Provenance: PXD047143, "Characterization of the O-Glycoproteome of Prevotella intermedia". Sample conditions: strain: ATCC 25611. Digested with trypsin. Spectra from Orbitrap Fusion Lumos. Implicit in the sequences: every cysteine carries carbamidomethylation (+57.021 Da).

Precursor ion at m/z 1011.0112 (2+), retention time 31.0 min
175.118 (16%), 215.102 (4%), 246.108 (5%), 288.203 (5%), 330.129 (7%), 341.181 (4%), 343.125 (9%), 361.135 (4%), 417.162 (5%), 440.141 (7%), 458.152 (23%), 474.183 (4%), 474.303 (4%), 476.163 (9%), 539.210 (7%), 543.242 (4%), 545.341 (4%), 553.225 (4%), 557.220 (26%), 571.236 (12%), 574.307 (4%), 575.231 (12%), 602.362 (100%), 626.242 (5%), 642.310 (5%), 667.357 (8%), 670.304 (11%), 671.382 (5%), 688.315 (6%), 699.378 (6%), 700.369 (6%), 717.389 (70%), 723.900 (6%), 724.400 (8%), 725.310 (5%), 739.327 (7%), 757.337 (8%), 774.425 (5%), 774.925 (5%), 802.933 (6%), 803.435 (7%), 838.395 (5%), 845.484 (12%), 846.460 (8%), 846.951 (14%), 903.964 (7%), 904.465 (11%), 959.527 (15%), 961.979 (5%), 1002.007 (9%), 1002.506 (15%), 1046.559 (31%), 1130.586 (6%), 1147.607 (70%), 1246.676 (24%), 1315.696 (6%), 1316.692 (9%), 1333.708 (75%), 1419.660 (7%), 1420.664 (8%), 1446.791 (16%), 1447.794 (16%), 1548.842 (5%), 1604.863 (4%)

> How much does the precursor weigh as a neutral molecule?
Computed: 2020.008 Da. Method: (m/z − 1.00728) × 2.

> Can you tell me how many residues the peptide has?
20 residues.

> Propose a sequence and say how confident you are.
VDDSGTISVTSNKN(+0.98)GASVLR
Probability correct: 99%
Other contenders: none found

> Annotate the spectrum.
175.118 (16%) [y1], 215.102 (4%) [b2], 246.108 (5%) [int(SGT)], 288.203 (5%) [y2], 330.129 (7%) [b3], 341.181 (4%) [?], 343.125 (9%) [?], 361.135 (4%) [int(DSGT)], 417.162 (5%) [b4], 440.141 (7%) [?], 458.152 (23%) [?], 474.183 (4%) [b5], 474.303 (4%) [y4], 476.163 (9%) [?], 539.210 (7%) [?], 543.242 (4%) [?], 545.341 (4%) [y5], 553.225 (4%) [?], 557.220 (26%) [b6-H2O], 571.236 (12%) [?], 574.307 (4%) [y11++], 575.231 (12%) [b6], 602.362 (100%) [y6], 626.242 (5%) [?], 642.310 (5%) [?], 667.357 (8%) [y13++], 670.304 (11%) [b7-H2O], 671.382 (5%) [?], 688.315 (6%) [b7], 699.378 (6%) [y7-H2O], 700.369 (6%) [y7-NH3], 717.389 (70%) [y7], 723.900 (6%) [y14++], 724.400 (8%) [y14++ iso1], 725.310 (5%) [?], 739.327 (7%) [?], 757.337 (8%) [b8-H2O], 774.425 (5%) [y15++], 774.925 (5%) [y15++ iso1], 802.933 (6%) [y16++], 803.435 (7%) [y16++ iso1], 838.395 (5%) [?], 845.484 (12%) [y8], 846.460 (8%) [?], 846.951 (14%) [?], 903.964 (7%) [y18++], 904.465 (11%) [y18++ iso1], 959.527 (15%) [y9], 961.979 (5%) [?], 1002.007 (9%) [prec-H2O++], 1002.506 (15%) [prec-NH3++], 1046.559 (31%) [y10], 1130.586 (6%) [y11-NH3], 1147.607 (70%) [y11], 1246.676 (24%) [y12], 1315.696 (6%) [y13-H2O], 1316.692 (9%) [y13-NH3], 1333.708 (75%) [y13], 1419.660 (7%) [b14], 1420.664 (8%) [b14 iso1], 1446.791 (16%) [y14], 1447.794 (16%) [y14 iso1], 1548.842 (5%) [?], 1604.863 (4%) [y16]

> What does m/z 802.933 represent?
The ion y16++ gives the peak at m/z 802.933; it corresponds to the last 16 residues (GTISVTSNKNGASVLR), charge 2+.